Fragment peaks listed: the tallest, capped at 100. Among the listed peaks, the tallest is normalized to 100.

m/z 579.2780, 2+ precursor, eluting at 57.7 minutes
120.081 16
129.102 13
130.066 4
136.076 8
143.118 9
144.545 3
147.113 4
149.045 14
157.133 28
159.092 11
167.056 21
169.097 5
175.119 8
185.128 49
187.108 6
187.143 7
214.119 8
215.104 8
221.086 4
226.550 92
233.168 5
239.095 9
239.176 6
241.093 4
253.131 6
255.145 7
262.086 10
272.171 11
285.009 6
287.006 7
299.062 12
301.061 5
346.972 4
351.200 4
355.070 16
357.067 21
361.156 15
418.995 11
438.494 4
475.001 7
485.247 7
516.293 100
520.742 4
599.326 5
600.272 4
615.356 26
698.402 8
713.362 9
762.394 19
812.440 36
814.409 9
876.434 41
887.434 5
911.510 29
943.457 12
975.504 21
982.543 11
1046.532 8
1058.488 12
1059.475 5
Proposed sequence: VDETLDFYR (90%)
Error: +1.2 ppm
Matched intensity: 12%
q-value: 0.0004
Ions assigned:
ion	m/z
imm F	120.081
y8	1058.488
y7	943.457
y6	814.409
y5	713.362
y1	175.119
imm Y	136.076
b2	215.104
y3	485.247
a2	187.108
y4	600.272
y8-H2O++	520.742

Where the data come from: Biological source: Fomitopsis pinicola. Protease: trypsin. The spectra were recorded on Orbitrap Exploris 480.